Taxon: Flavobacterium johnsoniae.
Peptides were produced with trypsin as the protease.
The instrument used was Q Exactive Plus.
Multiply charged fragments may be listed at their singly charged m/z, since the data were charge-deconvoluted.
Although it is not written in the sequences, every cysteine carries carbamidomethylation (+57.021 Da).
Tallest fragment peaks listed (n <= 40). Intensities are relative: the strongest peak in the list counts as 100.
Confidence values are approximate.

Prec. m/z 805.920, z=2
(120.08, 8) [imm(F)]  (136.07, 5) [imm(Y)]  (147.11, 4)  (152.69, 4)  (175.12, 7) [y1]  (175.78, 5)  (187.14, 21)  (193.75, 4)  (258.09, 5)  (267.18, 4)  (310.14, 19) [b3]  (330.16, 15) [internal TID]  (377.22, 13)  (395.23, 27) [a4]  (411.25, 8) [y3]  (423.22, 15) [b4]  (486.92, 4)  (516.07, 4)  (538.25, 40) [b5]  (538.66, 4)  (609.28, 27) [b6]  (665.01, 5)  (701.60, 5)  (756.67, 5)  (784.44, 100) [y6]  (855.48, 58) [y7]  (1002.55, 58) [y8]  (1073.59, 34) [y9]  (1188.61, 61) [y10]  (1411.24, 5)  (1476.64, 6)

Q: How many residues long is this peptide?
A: 14 residues long.

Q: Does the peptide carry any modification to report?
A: Yes, the peptide has cyclisation to pyroglutamate on the N-terminus.

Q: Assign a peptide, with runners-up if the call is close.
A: [-17.0265]-QPTIDAFAPLYHVR
P(correct): 0.99
Other contenders: none

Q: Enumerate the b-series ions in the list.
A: b3, b4, b5 and b6.

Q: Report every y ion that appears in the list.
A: y1, y3, y6, y7, y8, y9 and y10.